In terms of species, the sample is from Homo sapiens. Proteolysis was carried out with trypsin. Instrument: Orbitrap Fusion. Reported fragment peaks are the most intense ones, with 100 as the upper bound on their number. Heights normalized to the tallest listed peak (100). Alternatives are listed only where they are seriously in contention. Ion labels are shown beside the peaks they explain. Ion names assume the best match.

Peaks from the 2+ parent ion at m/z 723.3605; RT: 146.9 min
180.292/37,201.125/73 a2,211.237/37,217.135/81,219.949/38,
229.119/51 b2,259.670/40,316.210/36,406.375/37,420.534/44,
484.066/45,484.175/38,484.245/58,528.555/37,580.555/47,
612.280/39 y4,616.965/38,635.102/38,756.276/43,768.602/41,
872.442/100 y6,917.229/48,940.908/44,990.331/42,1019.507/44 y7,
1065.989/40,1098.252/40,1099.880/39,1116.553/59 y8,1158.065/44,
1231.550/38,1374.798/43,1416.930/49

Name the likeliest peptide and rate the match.
  EVTPFFIIYC[+58.0055]R, 99%

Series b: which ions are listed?
b2.

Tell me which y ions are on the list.
y4, y6, y7 and y8.

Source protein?
Desmoglein-1 (DSG1, Q02413), residues 118 to 128.

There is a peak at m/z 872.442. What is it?
The ion observed at m/z 872.442 is y6. It represents the last 6 residues (FIIYCR), charge 1+.